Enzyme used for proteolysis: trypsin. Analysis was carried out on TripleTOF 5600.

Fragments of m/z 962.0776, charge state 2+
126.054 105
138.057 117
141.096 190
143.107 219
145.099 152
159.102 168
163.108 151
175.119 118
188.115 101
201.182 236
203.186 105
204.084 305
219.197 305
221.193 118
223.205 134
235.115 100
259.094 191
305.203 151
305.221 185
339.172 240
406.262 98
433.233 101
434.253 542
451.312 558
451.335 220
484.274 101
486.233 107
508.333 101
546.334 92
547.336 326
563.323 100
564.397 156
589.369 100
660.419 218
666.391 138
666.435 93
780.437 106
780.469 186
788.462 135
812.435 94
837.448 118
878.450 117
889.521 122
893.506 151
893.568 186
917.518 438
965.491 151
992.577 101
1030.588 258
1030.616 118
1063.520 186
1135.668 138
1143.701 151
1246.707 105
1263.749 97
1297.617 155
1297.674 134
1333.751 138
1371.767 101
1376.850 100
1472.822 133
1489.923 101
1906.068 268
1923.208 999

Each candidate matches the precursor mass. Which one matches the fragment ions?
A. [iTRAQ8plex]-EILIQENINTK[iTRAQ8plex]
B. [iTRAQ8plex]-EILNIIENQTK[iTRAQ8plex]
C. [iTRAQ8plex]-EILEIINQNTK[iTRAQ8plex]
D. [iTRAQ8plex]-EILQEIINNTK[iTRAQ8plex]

D; [iTRAQ8plex]-EILQEIINNTK[iTRAQ8plex].

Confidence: 99%
Peak assignments:
451.31 → y1
434.25 → b1
917.52 → b5
547.34 → b2
660.42 → b3
1143.70 → b7
1135.67 → y7
788.46 → b4
1472.82 → b10
889.52 → a5
1030.62 → b6
780.44 → y4
1246.71 → y8-NH3
1371.77 → b9
484.27 → int(ILQE)
406.26 → a1